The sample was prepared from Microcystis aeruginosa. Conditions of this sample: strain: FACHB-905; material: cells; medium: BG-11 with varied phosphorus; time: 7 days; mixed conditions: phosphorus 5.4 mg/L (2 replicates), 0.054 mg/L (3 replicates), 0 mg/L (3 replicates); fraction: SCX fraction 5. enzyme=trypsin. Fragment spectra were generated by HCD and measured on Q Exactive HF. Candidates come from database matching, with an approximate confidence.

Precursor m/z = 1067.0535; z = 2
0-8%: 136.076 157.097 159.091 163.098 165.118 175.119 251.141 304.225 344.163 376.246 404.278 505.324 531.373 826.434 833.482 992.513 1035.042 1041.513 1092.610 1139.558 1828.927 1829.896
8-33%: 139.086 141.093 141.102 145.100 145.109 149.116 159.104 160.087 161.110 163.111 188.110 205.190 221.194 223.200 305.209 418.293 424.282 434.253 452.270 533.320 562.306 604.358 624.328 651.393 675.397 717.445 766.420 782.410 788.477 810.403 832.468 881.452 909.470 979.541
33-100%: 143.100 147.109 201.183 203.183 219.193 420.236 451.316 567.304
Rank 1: [+304.2054]-FDGWVTELN[+0.9840]DAEK[+304.2054]
Confidence: highly likely, 90%
Close rivals: [+304.2054]-FDGWVTELNDAEK[+304.2054] with an M+1 precursor (less likely, 5%)
PTMs: an iTRAQ 8-plex tag on the N-terminus, deamidation on N9 and an iTRAQ 8-plex tag on K13 | Formula: C82[13C]14H145N21[15N]2O31 | Mass error: +1.7 ppm | Share of listed intensity explained: 23% | Cleavages seen: 9 of 12 | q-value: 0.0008 | Organism: Microcystis aeruginosa | Observed mass: 2132.092 Da | Order taken from the database: F1-D2, T6-E7, A11-E12
Identified fragments (best match):
451.316,y1
567.304,b2
305.209,whole tag
810.403,b4
782.410,a4
651.393,y3
881.452,y5
766.420,y4
909.470,b5
624.328,b3
424.282,a1
1139.558,b7
159.091,Imm-W
992.513,b6-H2O